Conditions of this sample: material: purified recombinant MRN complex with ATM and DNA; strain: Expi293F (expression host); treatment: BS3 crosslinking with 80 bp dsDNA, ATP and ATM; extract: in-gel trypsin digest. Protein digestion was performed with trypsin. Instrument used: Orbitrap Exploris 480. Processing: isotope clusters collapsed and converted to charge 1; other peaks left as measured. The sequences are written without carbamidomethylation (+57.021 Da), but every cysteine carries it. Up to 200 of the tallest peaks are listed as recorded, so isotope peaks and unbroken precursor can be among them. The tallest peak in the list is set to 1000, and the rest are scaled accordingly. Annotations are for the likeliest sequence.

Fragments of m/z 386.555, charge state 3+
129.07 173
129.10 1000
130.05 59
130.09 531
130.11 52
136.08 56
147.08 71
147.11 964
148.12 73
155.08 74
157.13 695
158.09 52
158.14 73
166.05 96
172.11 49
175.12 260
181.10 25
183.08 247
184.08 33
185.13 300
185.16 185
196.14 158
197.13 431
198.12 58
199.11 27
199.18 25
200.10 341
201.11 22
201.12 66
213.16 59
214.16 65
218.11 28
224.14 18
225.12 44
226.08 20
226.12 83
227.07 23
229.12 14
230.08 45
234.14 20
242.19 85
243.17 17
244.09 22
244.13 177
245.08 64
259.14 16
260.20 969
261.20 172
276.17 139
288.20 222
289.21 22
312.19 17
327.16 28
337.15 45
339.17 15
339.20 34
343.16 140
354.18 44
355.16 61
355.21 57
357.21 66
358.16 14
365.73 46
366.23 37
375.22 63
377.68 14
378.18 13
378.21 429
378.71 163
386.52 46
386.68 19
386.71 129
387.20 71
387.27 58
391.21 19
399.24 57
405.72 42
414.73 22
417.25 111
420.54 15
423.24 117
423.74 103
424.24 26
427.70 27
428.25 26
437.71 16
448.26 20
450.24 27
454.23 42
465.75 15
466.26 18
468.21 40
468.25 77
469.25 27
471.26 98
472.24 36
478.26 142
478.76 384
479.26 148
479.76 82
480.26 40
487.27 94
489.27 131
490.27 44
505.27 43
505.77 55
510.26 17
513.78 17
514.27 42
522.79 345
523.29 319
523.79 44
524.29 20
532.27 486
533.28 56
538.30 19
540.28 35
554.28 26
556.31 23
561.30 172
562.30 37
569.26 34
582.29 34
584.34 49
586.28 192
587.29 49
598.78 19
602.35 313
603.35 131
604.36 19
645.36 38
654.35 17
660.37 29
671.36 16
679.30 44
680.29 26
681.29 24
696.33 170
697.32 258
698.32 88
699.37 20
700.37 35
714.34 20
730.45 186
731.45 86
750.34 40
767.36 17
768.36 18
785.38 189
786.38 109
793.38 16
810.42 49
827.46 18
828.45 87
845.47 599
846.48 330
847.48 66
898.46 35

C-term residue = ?
It is lysine (K).

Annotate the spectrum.
147.11 y1 +K, 260.20 y2 +I, 375.22 y3 +D, 489.27 y4 +N, 602.35 y5 +L, 730.45 y6 +K, 365.73 y6++, 845.47 y7 +D, 423.24 y7++, 487.27 y8++ +Q, 522.79 y9++ +A, 185.13 b2 +IA, 556.31 b5 +QDK, 898.46 b8 +LND, 129.10 y1-H2O, 130.09 y1-NH3, 242.19 y2-H2O, 243.17 y2-NH3, 357.21 y3-H2O, 471.26 y4-H2O, 472.24 y4-NH3, 584.34 y5-H2O, 827.46 y7-H2O, 828.45 y7-NH3, 478.26 y8-H2O++, 478.76 y8-NH3++, 513.78 y9-H2O++, 514.27 y9-NH3++, 538.30 b5-H2O, 157.13 a2, 172.11 internal AQ-CO, 200.10 internal AQ, 201.12 internal DI-CO, 229.12 internal DI, 230.08 internal ND, 244.09 internal QD, 244.13 internal DK, 343.16 internal LND, 130.11 y1-H2O isotope, 148.12 y1 isotope, 158.14 a2 isotope, 201.11 internal AQ isotope, 261.20 y2 isotope, 366.23 y6++ isotope, 423.74 y7++ isotope, 424.24 y7++ 2nd isotope, 479.26 y8-NH3++ isotope, 479.76 y8-NH3++ 2nd isotope, 480.26 y8-NH3++ 3rd isotope, 490.27 y4 isotope, 523.29 y9++ isotope, 523.79 y9++ 2nd isotope, 524.29 y9++ 3rd isotope, 603.35 y5 isotope, 604.36 y5 2nd isotope, 731.45 y6 isotope, 846.48 y7 isotope, 847.48 y7 2nd isotope

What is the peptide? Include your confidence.
IAQDKLNDIK
Probability correct: 0.99
Other candidates: none

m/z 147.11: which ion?
You are looking at y1 at m/z 147.11, which corresponds to the last residue (K), charge 1+.